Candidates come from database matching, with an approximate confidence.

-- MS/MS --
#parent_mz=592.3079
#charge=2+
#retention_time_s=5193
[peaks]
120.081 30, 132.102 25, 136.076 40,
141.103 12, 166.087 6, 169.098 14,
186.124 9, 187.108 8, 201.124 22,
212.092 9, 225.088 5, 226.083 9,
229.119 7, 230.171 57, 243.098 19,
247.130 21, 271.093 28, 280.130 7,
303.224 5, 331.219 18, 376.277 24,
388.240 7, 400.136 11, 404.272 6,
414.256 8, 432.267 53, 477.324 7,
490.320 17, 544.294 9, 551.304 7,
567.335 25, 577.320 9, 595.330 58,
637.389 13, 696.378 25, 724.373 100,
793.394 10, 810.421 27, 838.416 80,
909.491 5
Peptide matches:
1. [+229.1629]-TTYENVDL: 0.99
Mods: a TMT 6/10/11-plex tag on the N-terminus | Calculated mass: 1182.5971 Da | Precursor mass error: +3.5 ppm | Intensity explained: 66% | Backbone bonds with an ion: 7 of 7 | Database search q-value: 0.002 | From protein: Isocitrate dehydrogenase [NAD] subunit 2, mitochondrial (IDH2, P28241) | Location: 139-146 | Neutral mass: 1182.601 Da | Specificity: one end was not made by the enzyme | Order taken from the database: none
Fragment assignments:
* 132.102 = y1
* 247.130 = y2
* 331.219 = b1
* 432.267 = b2
* 595.330 = b3
* 724.373 = b4
* 838.416 = b5
* 229.119 = y2-H2O
* 414.256 = b2-H2O
* 577.320 = b3-H2O
* 303.224 = a1
* 404.272 = a2
* 567.335 = a3
* 696.378 = a4
* 810.421 = a5
* 136.076 = imm. Y
* 230.171 = whole tag

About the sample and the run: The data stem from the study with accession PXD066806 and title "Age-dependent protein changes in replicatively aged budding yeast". The sample was sourced from Saccharomyces cerevisiae. Cleavage enzyme: trypsin. The data come from Q Exactive.